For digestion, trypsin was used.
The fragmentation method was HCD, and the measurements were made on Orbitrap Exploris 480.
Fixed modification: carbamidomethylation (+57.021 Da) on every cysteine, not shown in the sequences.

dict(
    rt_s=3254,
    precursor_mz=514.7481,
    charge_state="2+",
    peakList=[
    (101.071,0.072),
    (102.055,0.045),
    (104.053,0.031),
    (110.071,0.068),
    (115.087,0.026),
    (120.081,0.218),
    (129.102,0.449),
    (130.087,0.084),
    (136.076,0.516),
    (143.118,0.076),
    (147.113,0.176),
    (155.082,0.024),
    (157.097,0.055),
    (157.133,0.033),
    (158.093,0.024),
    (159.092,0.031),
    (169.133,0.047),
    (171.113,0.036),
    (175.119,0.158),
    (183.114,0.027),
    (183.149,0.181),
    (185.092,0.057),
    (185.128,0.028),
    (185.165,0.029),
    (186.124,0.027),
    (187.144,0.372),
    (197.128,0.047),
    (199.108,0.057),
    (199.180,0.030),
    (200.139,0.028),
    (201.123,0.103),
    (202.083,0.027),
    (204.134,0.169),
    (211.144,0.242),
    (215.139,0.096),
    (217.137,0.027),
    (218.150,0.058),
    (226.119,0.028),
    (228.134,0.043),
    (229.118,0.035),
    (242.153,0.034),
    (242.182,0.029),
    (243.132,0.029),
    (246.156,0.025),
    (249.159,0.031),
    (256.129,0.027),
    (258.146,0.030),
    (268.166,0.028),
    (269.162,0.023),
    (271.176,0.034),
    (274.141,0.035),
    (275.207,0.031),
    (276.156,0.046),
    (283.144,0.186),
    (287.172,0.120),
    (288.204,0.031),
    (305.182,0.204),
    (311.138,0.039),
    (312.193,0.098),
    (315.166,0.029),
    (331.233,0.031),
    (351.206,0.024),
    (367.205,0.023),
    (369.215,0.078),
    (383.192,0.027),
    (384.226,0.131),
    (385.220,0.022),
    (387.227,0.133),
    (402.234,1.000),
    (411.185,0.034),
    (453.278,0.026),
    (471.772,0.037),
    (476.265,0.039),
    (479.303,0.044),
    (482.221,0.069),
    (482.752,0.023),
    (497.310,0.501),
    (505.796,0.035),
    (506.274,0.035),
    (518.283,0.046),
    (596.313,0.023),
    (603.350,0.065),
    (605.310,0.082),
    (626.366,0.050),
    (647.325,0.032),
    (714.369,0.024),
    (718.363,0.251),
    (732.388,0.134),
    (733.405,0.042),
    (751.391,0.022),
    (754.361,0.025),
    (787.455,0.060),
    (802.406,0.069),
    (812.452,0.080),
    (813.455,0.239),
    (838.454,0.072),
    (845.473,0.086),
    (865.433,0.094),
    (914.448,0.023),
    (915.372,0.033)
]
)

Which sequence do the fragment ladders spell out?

Charge 2+ and m/z 514.7481 put the neutral mass of the precursor at 1027.482 Da.

y series (read from the C-terminus; start 19.018, water plus a proton):
y1 147.113: +128.095 = K
y2 276.156: +129.043 = E
y4 518.283: +242.127 = a mass that would fit E + L/I, or K + N
y5 647.325: +129.042 = E
y6 718.363: +71.038 = A
y7 865.433: +147.070 = F
Delta mass, final y ion to intact peptide (MH+): 163.06 = Y

Reading, N- to C-terminus: YFAE<242.127>EK (unresolved stretches are given as masses).

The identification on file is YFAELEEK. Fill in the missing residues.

LE accounts for the 242.127 gap (calc. 242.127).
Peptide mass: 1027.486 Da (calculated).

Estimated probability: 0.99
Marked peaks: immonium Y at 136.076 | y1-H2O+ at 129.102 | y6+ at 718.363 | immonium F at 120.081 | a2+ at 283.144 | y1+ at 147.113 | y7+ at 865.433 | y1-NH3+ at 130.087 | y2+ at 276.156 | y4+ at 518.283 | immonium E at 102.055 | b2+ at 311.138 | y5+ at 647.325 | y2-H2O+ at 258.146